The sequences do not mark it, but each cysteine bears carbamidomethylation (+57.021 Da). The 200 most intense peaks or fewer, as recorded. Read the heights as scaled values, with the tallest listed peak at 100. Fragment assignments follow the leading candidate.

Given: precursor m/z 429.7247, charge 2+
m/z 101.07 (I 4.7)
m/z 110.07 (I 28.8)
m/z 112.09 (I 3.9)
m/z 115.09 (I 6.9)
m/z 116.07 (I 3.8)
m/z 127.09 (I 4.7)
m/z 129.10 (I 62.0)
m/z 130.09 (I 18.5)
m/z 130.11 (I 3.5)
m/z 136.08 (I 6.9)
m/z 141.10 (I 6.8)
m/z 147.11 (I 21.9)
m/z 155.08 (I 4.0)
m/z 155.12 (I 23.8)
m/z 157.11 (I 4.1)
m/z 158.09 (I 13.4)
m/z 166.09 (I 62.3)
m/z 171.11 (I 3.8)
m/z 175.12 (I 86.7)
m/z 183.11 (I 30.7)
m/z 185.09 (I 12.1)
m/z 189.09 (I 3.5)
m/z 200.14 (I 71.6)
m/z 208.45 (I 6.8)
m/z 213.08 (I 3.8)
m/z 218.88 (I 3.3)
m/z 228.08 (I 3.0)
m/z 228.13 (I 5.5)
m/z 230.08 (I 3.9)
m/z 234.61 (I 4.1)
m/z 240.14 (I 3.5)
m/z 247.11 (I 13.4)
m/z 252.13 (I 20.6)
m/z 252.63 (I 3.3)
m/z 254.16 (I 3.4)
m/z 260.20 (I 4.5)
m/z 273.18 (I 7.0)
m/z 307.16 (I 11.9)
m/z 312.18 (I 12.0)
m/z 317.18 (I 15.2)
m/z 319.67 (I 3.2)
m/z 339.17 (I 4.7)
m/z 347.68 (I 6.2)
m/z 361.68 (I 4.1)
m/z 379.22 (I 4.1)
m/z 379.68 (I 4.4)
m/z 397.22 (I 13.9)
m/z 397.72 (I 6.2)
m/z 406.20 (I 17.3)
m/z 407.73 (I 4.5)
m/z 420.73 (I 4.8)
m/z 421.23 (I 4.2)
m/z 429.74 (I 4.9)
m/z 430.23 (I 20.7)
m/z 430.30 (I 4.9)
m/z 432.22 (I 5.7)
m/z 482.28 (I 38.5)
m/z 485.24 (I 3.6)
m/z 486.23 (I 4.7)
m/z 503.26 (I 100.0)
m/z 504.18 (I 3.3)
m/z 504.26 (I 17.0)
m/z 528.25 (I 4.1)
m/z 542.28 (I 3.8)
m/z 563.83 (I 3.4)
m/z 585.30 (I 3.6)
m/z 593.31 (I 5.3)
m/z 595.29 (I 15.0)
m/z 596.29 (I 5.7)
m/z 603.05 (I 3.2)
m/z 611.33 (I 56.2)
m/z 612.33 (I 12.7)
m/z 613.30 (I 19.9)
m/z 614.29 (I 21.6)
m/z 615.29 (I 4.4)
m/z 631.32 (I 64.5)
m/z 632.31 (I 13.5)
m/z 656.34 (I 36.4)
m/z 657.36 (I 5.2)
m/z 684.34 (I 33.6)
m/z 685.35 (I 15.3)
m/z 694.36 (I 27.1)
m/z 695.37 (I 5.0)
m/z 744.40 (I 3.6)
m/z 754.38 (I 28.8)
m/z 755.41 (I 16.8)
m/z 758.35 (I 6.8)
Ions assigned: 175.12 (y1 +R), 432.22 (y3 +QE), 503.26 (y4 +A), 252.13 (y4^2), 631.32 (y5 +Q), 744.40 (y6 +L), 228.13 (b2 +NL), 684.34 (b6), 157.11 (y1-H2O), 158.09 (y1-NH3), 486.23 (y4-NH3), 613.30 (y5-H2O), 614.29 (y5-NH3), 307.16 (y5-H2O^2), 339.17 (b3-NH3), 200.14 (a2), 101.07 (immonium Q), 112.09 (immonium R-NH3), 252.63 (y4^2 iso1), 504.26 (y4 iso1), 615.29 (y5-NH3 iso1), 632.31 (y5 iso1), 685.35 (b6 iso1)
Assignment: NLQAQER (probable)
Mods: none
Formula: C34H59N13O13
Theoretical neutral mass: 857.4355 Da
Precursor mass error: -0.8 ppm
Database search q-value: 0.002
From protein: Maestro heat-like repeat-containing protein family member 1 (MROH1, Q8NDA8)

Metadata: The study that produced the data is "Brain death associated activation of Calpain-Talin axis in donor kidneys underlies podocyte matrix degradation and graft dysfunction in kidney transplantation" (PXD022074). This sample is of Homo sapiens origin. Recorded for this sample: run type: fraction series; material: kidney cortex biopsy, pooled; fraction: gel slice 06. Protease used: trypsin. Run on Q Exactive HF.